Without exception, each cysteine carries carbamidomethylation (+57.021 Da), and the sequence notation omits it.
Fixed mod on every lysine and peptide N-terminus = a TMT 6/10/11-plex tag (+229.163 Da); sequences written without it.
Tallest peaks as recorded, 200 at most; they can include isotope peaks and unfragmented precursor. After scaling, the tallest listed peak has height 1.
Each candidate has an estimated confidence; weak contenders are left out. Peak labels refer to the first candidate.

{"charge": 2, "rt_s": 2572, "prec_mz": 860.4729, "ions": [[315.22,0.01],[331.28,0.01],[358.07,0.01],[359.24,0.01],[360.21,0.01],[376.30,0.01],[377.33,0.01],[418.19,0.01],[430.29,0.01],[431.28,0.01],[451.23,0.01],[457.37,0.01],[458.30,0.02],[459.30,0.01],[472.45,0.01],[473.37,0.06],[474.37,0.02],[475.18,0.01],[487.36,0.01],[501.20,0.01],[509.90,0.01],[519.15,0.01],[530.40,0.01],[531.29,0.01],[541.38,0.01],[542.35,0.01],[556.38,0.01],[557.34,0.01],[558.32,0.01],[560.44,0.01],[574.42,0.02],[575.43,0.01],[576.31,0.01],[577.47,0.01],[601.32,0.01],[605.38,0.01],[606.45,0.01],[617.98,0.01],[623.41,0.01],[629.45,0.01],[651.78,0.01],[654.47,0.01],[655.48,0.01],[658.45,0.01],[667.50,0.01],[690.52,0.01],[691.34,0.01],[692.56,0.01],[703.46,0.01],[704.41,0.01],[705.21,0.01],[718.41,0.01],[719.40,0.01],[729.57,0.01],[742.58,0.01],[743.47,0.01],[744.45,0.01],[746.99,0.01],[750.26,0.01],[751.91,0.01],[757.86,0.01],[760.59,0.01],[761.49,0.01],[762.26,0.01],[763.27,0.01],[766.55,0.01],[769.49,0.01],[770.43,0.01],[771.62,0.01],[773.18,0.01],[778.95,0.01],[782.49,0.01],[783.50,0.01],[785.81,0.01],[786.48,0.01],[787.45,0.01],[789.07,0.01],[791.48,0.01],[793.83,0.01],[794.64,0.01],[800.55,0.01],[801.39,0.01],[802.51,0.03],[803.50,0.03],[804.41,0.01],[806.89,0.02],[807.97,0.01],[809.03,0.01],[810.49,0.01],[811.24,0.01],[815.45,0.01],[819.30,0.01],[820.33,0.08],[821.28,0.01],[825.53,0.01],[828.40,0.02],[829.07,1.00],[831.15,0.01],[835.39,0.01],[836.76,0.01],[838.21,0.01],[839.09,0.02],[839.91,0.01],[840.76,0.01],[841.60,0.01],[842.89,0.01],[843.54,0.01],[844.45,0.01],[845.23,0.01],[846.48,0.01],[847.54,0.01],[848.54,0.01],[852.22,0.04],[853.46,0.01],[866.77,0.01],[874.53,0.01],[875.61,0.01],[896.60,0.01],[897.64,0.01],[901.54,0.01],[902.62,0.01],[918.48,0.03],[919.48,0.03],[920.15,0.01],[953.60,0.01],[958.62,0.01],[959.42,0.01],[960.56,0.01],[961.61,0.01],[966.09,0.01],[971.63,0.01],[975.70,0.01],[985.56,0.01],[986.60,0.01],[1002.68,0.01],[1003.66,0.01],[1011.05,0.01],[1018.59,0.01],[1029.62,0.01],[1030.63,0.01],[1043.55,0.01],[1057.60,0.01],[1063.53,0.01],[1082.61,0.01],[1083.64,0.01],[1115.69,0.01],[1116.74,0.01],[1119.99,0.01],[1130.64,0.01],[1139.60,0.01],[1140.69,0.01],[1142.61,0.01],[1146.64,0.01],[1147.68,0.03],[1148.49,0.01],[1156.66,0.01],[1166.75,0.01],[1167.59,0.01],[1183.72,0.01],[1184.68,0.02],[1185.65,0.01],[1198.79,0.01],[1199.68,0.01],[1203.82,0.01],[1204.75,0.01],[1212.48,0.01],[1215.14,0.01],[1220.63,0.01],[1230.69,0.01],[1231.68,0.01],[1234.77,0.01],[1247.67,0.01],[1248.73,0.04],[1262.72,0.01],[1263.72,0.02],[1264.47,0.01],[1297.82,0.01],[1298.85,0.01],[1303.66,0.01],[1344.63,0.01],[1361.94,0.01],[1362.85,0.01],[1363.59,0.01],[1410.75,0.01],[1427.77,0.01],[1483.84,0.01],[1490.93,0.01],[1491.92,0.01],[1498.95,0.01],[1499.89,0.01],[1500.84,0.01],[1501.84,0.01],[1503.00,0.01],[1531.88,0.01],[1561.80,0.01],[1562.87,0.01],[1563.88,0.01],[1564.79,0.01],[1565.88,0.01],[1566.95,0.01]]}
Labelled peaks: 473.37 (y2), 474.37 (y2 isotope), 574.42 (y3), 828.40 (b5-H2O), 852.22 (precursor-NH3²⁺)
ID: EVM[+15.9949]LQNGETPK
Confidence: 99%
Elemental formula: C68[13C]8H128N16[15N]2O24S | Precursor error: +2.0 ppm | Share of listed intensity explained: 8% | Order not fixed by the main ion series: E1-E8, P10-K11

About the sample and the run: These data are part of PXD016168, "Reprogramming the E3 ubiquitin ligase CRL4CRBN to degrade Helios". Material from Homo sapiens was analysed. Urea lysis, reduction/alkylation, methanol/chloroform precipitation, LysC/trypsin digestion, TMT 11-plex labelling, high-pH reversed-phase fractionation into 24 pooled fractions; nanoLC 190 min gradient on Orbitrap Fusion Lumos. Digested with trypsin. Run on Orbitrap Fusion Lumos, fragmented with CID. Expect fragment mass errors of up to 0.5 m/z.